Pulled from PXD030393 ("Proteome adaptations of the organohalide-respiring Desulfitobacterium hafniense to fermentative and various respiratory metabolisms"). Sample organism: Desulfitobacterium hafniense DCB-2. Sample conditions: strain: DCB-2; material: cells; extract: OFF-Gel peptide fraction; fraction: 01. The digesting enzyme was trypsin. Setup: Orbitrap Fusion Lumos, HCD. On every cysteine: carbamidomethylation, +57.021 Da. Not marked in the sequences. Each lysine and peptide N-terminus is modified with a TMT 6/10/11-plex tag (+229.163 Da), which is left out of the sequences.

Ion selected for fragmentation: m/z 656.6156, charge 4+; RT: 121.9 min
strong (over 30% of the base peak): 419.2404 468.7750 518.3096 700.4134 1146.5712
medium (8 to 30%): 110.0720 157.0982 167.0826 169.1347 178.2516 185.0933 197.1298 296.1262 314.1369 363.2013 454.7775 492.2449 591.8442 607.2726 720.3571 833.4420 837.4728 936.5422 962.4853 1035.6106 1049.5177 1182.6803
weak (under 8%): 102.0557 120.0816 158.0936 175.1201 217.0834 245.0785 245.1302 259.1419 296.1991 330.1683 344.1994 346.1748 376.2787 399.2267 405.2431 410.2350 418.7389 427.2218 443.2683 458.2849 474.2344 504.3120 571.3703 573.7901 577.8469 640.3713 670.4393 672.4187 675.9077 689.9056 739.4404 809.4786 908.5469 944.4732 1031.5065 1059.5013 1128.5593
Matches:
#1 DLLEHVVFPVVPSELLDESTR: very high
Mods: only the fixed ones
Elemental formula: C116[13C]4H192N27[15N]O37
Calculated monoisotopic mass: 2622.4108 Da
Matched intensity: 93%
Bonds covered: 18 of 20
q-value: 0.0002
Protein's organism: Desulfitobacterium hafniense
Observed mass: 2622.433 Da
Order taken from the database: D1-L2, S19-T20
Peak annotations: {"b5++": 419.2404, "b6++": 468.7750, "b7++": 518.3096, "b4": 700.4134, "y10": 1146.5712, "b8++": 591.8442, "y6": 720.3571, "y5": 607.2726, "y4": 492.2449, "y9": 1049.5177, "b5": 837.4728, "imm(H)": 110.0720, "y7": 833.4420, "PSE internal": 314.1369, "b6": 936.5422, "y8": 962.4853, "b7": 1035.6106, "PSE-H2O internal": 296.1262, "y3": 363.2013, "PV-CO internal": 169.1347, "PS-H2O internal": 167.0826, "b8": 1182.6803, "PV internal": 197.1298, "PS-CO internal": 157.0982, "PS internal": 185.0933, "b3": 571.3703, "y1": 175.1201, "PSEL internal": 427.2218, "y10-H2O": 1128.5593, "b10++": 689.9056, "b9++": 640.3713, "VFP internal": 344.1994, "FP internal": 245.1302, "y2-NH3": 259.1419, "PVV internal": 296.1991, "y9-H2O": 1031.5065, "y10++": 573.7901, "imm(F)": 120.0816, "SE internal": 217.0834, "y4-H2O": 474.2344, "b2": 458.2849, "a4": 672.4187, "SEL internal": 330.1683, "y1-NH3": 158.0936, "a5": 809.4786, "y8-H2O": 944.4732, "b5-H2O++": 410.2350, "b11++": 739.4404, "a6": 908.5469, "y3-NH3": 346.1748, "imm(E)": 102.0557, "VVFP internal": 443.2683, "DE internal": 245.0785}